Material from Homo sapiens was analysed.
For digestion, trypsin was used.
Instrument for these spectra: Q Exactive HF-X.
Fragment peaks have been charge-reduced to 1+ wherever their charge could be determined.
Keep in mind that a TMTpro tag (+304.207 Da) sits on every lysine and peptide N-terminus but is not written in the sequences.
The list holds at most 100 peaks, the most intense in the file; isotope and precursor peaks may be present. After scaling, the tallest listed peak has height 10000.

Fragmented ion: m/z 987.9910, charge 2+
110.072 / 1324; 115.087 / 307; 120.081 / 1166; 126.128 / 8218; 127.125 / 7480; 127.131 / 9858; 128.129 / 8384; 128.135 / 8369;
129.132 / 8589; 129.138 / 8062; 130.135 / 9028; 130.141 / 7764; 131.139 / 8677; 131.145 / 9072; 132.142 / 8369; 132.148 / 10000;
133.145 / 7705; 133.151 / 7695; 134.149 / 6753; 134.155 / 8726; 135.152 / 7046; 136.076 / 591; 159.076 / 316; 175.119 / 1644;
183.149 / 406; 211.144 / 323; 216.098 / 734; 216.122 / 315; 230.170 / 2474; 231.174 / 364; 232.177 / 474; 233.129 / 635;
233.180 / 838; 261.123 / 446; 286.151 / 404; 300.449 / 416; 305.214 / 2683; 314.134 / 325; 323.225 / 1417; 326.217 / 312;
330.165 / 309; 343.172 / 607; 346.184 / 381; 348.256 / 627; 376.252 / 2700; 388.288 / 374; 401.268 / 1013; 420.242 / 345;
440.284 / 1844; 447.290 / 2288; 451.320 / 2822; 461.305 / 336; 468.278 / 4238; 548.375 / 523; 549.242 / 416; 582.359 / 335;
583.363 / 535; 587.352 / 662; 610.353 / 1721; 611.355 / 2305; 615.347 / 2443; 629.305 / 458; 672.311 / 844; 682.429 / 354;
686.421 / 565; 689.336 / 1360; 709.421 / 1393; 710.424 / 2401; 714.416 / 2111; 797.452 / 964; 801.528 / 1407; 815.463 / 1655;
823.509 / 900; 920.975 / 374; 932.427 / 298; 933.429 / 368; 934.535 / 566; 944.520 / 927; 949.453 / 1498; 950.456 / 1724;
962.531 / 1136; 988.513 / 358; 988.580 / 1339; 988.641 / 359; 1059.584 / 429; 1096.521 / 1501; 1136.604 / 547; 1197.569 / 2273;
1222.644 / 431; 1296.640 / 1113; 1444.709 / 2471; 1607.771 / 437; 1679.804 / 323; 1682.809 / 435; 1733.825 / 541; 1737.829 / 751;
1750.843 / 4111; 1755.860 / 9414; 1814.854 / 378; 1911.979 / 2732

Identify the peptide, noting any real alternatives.
1. YFVTFPYPYM[Oxidation]NGR [99%]

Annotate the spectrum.
y1 at 175.119 | y3 at 346.184 | b1 at 468.278 | b2 at 615.347 | b3 at 714.416 | b4 at 815.463 | b5 at 962.531 | b6 at 1059.584 | b7 at 1222.644 | y6-CH4SO at 689.336 | y8-CH4SO at 949.453 | y9-CH4SO at 1096.521 | y10-CH4SO at 1197.569 | y11-CH4SO at 1296.640 | y11-NH3^2+ at 672.311 | b4-H2O at 797.452 | b5-H2O at 944.520 | a1 at 440.284 | a2 at 587.352 | a3 at 686.421 | a5 at 934.535 | immonium F at 120.081 | immonium Y at 136.076 | intact tag at 305.214 | tag reporter at 126.128 | tag reporter at 127.125 | tag reporter at 127.131 | tag reporter at 128.129 | tag reporter at 128.135 | tag reporter at 129.132 | tag reporter at 129.138 | tag reporter at 130.135 | tag reporter at 130.141 | tag reporter at 131.139 | tag reporter at 131.145 | tag reporter at 132.142 | tag reporter at 132.148 | tag reporter at 133.145 | tag reporter at 133.151 | tag reporter at 134.149 | tag reporter at 134.155 | tag reporter at 135.152 | y8-CH4SO isotope at 950.456